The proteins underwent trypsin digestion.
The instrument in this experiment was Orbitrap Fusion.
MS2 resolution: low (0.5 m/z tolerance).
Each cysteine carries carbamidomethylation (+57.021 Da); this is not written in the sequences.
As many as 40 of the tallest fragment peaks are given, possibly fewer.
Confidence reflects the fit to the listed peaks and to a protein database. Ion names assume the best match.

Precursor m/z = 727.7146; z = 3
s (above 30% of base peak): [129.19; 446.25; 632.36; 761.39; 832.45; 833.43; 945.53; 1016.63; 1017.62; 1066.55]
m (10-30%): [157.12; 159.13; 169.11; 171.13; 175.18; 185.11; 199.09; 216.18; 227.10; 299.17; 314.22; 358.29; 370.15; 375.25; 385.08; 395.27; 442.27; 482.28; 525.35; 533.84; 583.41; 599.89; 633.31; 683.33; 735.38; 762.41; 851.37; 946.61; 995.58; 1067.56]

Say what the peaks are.
- y1 +R, 175.18
- y3 +SI, 375.25
- y4 +A, 446.25
- y5 +W, 632.36
- y6 +E, 761.39
- y7 +A, 832.45
- y8 +L, 945.53
- y9 +A, 1016.63
- y16(2+), 851.37
- b2 +SK, 216.18
- b11, 1066.55
- b11(2+), 533.84
- b12(2+) +V, 583.41
- y3-NH3, 358.29
- b2-NH3, 199.09
- y1-H2O or b3(2+), 157.12
- imm W, 159.13
- y5+i, 633.31
- y6+i, 762.41
- y7+i, 833.43
- y8+i, 946.61
- y9+i, 1017.62
- b11+i, 1067.56

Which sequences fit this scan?
SKPAPESPSNAVALAEWASIR
Match confidence: very high
Next best: none

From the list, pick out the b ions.
b2, b11 and b12.